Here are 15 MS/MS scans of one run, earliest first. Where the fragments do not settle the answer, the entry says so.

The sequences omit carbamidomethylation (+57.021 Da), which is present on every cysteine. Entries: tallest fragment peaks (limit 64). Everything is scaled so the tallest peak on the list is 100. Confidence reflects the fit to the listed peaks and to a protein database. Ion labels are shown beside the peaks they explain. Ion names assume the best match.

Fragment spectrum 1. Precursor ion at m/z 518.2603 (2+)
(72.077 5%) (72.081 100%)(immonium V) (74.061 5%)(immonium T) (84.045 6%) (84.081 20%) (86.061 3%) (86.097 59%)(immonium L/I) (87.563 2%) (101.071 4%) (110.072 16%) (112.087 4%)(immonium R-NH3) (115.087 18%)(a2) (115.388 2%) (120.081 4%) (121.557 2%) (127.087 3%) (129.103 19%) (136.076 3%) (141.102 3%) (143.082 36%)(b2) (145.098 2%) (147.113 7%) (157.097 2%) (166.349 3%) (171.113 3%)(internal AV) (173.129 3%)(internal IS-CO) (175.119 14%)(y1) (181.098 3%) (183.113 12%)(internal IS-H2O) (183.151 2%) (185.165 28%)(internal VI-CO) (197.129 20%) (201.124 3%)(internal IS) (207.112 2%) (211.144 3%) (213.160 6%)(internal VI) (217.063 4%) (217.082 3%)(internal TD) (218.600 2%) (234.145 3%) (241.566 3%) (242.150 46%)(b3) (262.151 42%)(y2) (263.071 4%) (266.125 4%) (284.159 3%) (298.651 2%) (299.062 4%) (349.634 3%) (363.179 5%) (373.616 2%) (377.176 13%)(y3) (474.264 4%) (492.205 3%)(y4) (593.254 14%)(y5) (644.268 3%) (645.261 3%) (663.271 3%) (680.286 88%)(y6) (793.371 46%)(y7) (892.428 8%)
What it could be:
- AAVISTDDSR picked at isotope +1 (prob. 0.99)
Mods: none
Formula: C41H71N13O18

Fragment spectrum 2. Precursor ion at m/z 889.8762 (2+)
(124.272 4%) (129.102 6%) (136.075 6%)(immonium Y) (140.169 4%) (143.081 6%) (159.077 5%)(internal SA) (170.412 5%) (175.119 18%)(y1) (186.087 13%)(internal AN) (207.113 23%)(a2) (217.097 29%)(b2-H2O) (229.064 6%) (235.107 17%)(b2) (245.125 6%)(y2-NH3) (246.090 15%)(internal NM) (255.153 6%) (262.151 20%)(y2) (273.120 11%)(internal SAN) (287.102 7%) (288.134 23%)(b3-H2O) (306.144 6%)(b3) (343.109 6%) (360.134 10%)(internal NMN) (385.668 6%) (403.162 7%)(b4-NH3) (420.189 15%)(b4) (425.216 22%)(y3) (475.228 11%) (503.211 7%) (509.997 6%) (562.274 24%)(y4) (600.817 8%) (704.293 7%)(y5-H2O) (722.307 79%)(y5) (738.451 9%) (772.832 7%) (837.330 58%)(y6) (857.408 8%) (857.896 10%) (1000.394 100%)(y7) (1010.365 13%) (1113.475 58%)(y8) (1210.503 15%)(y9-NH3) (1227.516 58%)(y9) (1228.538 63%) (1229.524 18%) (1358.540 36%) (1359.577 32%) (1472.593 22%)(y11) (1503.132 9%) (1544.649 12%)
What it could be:
- FSANMNLYDCHYSR picked at isotope +1 (prob. 0.99)
Mods: only the fixed ones
Formula: C76H108N22O24S2

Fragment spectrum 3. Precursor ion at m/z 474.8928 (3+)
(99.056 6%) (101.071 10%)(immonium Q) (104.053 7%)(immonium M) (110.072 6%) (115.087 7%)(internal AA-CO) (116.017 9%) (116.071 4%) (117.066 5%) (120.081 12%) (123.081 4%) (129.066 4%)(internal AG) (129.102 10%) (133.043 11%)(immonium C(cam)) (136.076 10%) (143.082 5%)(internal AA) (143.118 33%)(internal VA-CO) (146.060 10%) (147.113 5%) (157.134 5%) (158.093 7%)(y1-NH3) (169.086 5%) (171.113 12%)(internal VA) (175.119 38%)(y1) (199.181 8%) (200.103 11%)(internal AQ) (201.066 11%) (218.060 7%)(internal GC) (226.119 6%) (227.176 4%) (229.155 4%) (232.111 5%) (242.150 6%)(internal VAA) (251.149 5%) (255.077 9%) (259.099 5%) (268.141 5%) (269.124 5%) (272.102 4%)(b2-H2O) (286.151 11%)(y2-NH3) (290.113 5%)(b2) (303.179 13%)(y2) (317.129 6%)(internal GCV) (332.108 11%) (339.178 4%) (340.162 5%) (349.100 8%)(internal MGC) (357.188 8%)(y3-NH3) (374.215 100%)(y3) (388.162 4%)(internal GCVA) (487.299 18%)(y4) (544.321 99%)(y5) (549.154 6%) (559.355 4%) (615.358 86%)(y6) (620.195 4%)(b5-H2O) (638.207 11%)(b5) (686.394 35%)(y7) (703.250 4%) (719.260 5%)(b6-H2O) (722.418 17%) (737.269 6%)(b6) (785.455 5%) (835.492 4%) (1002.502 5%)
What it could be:
- AW[+31.9898]MGCVAAGIAQR (prob. 0.85)
Mods: dioxidation on W2
Formula: C59H95N19O18S2
Error: +1.5 ppm

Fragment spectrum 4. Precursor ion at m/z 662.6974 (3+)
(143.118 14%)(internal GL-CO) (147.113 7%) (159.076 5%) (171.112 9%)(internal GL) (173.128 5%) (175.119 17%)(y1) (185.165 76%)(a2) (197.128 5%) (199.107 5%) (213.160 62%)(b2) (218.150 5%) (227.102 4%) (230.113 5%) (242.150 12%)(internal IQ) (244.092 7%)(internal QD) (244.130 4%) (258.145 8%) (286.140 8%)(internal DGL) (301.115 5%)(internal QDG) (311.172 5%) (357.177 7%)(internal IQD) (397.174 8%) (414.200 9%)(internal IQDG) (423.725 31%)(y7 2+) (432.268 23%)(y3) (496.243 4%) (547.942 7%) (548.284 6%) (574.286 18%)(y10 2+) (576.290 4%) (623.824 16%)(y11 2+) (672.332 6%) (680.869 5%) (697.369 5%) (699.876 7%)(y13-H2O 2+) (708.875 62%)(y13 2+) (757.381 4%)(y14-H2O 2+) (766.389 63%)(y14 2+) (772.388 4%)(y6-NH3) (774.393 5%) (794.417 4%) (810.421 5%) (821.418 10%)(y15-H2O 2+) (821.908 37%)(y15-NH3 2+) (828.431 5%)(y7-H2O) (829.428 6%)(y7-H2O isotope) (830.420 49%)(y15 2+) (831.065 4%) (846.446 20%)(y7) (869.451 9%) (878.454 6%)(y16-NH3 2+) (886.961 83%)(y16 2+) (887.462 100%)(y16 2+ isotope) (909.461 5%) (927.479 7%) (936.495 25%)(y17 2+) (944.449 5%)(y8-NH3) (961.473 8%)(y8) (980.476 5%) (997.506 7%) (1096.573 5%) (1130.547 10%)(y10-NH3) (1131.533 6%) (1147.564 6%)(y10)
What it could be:
- IVIQDGLVSVDGEIDTRR picked at isotope +1 (prob. 0.99)
Mods: none
Formula: C84H145N25O30

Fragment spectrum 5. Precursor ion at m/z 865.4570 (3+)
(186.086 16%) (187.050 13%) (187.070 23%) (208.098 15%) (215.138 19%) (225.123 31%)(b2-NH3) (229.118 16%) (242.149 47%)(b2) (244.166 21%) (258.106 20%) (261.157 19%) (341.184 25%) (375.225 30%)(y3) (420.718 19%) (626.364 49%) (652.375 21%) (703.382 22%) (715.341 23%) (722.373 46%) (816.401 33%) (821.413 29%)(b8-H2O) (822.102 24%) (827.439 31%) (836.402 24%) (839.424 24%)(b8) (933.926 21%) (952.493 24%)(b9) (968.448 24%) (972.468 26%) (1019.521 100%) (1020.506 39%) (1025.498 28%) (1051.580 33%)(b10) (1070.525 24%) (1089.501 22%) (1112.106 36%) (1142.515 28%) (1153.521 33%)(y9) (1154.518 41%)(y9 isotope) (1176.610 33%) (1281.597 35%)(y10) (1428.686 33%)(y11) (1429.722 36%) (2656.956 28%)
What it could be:
- IQEGKPADLVLFKEDEEYIVEK picked at isotope +2 (prob. 0.90)
Mods: none
Formula: C118H186N26O39

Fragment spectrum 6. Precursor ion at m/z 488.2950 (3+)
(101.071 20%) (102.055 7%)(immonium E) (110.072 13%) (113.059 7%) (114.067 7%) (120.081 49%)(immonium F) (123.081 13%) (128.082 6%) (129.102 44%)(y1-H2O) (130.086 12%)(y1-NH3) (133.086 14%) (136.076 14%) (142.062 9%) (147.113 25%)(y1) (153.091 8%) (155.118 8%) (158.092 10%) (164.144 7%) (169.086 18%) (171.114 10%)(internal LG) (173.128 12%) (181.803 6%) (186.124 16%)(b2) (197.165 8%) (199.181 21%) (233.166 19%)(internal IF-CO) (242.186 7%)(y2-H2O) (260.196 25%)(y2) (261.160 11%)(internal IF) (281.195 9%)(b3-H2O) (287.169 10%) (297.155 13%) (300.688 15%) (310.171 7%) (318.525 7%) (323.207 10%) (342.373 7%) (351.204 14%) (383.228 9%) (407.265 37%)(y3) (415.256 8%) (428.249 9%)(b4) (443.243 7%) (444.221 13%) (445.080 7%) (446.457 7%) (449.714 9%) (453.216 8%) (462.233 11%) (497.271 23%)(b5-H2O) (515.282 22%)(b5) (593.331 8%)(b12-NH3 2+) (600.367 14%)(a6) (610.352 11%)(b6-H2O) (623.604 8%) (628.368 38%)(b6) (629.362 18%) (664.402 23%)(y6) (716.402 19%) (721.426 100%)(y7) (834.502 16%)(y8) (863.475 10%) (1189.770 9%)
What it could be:
- GKLESILGGSIFLK picked at isotope +1 (prob. 0.99)
Mods: none
Formula: C68H116N16O19

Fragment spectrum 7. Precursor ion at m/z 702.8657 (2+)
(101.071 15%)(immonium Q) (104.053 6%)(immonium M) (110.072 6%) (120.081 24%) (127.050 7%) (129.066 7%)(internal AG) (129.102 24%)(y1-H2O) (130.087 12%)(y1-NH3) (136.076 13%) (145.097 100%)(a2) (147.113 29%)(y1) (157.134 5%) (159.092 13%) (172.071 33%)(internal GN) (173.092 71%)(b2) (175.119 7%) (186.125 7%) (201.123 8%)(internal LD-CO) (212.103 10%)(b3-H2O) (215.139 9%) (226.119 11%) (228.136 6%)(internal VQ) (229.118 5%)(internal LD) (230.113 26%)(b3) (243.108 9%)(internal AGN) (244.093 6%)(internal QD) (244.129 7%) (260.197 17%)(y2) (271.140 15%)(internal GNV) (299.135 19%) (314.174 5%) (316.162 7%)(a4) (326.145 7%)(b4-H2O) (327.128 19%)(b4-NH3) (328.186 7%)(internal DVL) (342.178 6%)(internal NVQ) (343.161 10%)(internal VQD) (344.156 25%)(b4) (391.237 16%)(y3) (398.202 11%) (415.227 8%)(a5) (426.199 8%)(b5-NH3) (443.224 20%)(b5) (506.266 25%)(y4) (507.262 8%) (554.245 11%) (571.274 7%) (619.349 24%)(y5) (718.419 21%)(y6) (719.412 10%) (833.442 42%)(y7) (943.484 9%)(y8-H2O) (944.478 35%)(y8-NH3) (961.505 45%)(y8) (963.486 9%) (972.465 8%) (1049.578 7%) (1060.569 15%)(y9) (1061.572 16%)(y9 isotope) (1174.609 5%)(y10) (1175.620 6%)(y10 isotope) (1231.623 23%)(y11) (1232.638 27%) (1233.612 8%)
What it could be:
- TAGNVQDVLDMLK picked at isotope +1 (prob. 0.99)
Mods: none
Formula: C59H102N16O21S

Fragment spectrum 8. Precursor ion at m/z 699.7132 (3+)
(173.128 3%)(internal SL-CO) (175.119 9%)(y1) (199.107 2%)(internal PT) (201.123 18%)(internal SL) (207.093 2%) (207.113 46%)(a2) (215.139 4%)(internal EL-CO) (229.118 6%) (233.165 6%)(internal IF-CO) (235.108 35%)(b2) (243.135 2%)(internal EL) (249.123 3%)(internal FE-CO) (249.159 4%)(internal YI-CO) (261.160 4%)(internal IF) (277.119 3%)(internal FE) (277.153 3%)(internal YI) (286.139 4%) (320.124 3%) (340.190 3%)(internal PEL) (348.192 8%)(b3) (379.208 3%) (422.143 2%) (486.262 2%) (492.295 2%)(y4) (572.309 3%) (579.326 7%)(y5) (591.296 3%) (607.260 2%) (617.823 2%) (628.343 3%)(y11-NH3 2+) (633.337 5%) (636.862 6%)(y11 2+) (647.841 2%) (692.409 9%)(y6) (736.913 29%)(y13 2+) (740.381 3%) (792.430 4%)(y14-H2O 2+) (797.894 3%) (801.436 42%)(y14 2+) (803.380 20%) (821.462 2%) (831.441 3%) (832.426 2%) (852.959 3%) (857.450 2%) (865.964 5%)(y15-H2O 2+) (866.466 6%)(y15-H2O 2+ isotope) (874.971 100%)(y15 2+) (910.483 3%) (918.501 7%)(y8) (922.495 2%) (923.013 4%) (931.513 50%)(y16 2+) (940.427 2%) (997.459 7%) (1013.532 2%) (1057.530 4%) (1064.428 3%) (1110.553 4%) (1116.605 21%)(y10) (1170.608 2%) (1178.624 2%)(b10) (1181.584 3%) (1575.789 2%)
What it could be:
- AYIFESLRPTPELSFAVR picked at isotope +1 (prob. 0.99)
Mods: none
Formula: C98H150N24O27

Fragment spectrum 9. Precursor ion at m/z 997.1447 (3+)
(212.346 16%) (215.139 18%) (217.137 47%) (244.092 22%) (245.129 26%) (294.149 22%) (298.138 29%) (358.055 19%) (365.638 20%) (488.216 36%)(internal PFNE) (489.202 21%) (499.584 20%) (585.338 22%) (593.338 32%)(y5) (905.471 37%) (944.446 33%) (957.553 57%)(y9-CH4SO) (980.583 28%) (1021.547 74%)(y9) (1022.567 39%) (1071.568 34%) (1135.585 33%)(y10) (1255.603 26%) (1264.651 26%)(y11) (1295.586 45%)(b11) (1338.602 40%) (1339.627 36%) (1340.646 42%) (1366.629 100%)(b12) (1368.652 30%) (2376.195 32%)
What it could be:
- GFQDGREMFLNAPFNENPAM[+15.9949]LYAAIR picked at isotope +1 (prob. 0.50)

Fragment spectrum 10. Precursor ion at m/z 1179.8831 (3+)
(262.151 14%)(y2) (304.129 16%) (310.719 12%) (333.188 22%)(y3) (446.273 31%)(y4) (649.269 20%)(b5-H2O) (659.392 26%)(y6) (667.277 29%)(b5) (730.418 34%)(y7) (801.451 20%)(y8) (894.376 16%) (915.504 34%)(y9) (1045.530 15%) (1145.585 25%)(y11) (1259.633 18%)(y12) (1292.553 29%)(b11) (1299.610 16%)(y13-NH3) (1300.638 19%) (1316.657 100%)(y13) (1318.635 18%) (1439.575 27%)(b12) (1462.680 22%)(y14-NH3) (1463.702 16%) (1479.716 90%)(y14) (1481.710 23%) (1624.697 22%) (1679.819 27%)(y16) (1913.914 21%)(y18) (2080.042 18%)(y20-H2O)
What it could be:
- WSTYEPEDQGVM[+15.9949]IAYASIYGNTENAANVLASR picked at isotope +1 (prob. 0.90)
- WSTYEP[+15.9949]EDQGVMIAYASIYGNTENAANVLASR picked at isotope +1 (prob. 0.05)
The fragments leave the site open.
Mods: oxidation on M12
Formula: C154H230N40O54S

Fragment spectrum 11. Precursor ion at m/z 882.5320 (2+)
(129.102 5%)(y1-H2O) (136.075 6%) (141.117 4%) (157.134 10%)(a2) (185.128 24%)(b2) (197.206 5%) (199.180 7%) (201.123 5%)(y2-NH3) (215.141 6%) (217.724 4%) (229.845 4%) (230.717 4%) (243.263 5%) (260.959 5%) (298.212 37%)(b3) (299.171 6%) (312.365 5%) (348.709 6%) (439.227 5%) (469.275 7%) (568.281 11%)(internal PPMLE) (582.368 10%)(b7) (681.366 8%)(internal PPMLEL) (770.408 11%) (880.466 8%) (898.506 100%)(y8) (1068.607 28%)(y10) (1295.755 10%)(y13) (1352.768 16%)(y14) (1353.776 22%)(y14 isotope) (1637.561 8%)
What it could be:
- AILIGGGIGIPPMLELAK picked at isotope +1 (prob. 0.90)
Mods: none
Formula: C82H143N19O21S

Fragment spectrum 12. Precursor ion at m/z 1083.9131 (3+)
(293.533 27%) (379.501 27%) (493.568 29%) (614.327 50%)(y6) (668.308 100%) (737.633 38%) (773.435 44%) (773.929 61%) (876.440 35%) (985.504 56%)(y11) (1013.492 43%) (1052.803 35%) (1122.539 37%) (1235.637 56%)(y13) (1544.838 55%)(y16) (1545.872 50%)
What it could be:
- LDFDRLAEISEEVSVPLVLHGASGVPGDAVR picked at isotope +2 (prob. 0.60)

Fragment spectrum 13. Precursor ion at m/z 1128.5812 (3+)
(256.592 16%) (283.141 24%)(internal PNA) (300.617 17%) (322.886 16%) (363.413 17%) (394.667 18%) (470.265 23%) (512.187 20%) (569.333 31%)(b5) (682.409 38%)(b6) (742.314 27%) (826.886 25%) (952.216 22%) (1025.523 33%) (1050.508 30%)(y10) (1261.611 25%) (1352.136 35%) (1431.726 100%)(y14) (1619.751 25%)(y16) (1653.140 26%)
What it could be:
- LIVDQIPN[+0.9840]GACLQLGIGGMPNAVGSMIAESDLK picked at isotope +1 (prob. 0.30)
- LIVDQIPNGACLQLGIGGMPNAVGSMIAESDLK picked at isotope +2 (prob. 0.30)
Either deamidation, or the instrument picked a heavier isotope.

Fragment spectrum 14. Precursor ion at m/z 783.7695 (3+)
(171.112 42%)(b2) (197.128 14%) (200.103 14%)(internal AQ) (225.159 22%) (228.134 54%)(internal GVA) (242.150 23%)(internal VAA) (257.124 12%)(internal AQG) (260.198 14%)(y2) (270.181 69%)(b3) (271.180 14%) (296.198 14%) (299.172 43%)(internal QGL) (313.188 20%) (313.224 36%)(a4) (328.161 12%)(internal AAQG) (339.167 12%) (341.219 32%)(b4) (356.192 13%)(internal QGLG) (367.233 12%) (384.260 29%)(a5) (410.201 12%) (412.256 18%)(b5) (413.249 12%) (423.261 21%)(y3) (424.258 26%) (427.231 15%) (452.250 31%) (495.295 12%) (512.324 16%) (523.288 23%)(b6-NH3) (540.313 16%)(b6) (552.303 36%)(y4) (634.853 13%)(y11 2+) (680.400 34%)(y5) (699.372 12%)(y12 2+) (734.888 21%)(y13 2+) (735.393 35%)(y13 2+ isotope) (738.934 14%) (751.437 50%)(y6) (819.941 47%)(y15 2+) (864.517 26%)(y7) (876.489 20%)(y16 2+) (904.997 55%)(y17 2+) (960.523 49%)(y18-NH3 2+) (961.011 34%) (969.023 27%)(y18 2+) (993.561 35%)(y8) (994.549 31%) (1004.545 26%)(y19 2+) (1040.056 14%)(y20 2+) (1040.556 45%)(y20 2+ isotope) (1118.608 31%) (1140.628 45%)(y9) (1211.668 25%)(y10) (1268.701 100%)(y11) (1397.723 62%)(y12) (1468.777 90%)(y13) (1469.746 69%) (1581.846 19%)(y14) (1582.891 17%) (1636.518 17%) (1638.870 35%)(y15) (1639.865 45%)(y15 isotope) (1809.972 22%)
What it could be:
- IGVAAQGLGIAEGAFEIAKEYLK picked at isotope +1 (prob. 0.99)
Mods: none
Formula: C108H174N26O32

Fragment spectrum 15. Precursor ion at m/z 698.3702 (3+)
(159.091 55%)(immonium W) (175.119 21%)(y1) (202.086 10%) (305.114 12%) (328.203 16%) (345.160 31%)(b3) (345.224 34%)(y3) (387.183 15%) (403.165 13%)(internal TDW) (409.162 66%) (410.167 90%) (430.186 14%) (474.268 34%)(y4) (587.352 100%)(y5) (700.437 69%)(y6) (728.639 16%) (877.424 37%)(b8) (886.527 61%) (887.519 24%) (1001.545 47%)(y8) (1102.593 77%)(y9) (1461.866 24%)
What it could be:
- LACIGTNFITDWLLEGIR picked at isotope +1 (prob. 0.99)
Mods: only the fixed ones
Formula: C95H150N24O27S

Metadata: The study covers Anaerostipes caccae and Pseudoramibacter alactolyticus. Proteins were subjected to digestion with trypsin. The mass spectrometer used was Q Exactive, with HCD as the fragmentation method.